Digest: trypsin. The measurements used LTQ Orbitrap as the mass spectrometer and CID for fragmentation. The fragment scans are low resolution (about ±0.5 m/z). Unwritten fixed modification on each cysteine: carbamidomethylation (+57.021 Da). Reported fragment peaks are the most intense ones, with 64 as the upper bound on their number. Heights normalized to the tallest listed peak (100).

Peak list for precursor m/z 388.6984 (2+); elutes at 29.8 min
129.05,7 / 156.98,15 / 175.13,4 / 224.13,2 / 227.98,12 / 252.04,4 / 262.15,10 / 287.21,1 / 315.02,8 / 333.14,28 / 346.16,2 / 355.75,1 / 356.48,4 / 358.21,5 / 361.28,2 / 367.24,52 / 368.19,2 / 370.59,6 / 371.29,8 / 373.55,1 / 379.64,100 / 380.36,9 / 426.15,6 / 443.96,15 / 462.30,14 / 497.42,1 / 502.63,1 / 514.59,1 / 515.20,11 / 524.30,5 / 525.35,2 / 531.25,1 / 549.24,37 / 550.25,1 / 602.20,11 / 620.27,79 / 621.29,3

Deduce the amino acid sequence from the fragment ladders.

The precursor, m/z 388.6984 with charge state 2+, has neutral mass 775.382 Da.

y-ion ladder, read starting at the C-terminus, from H2O plus a proton (19.018):
y1 175.13: +156.11 = R
y2 262.15: +87.02 = S
y3 333.14: +70.99 = A
y4 462.30: +129.16 = E
y5 549.24: +86.94 = S
Interval from the last y ion to the full peptide (MH+): 227.15 = possibly A + R, or K/Q + V, or L/I + N

b series, read from the N-terminus, starting from a proton (1.007):
b2 227.98: +226.97 = possibly A + R, or K/Q + V, or L/I + N
b3 315.02: +87.04 = S
b5 515.20: +200.18 = possibly A + E, or L/I + S, or T + V
b6 602.20: +87.00 = S
Beyond the last b ion, up to the whole peptide (MH+, less water): 156.18 = R

From these steps alone: <gap 226.97>SEASR.

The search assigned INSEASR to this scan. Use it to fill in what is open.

- IN: calculated 227.127, observed 226.97
Its calculated mass is 775.382 Da, and the precursor gives 775.382.

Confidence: 95%
Peak labels: parent-H2O++ 379.64; y5 549.24; y3 333.14; y1-H2O 156.98; y4 462.30; b2 227.98; b6 602.20; b5 515.20; y2 262.15; b3 315.02; b4-H2O 426.15; y1 175.13; y5 M+1 550.25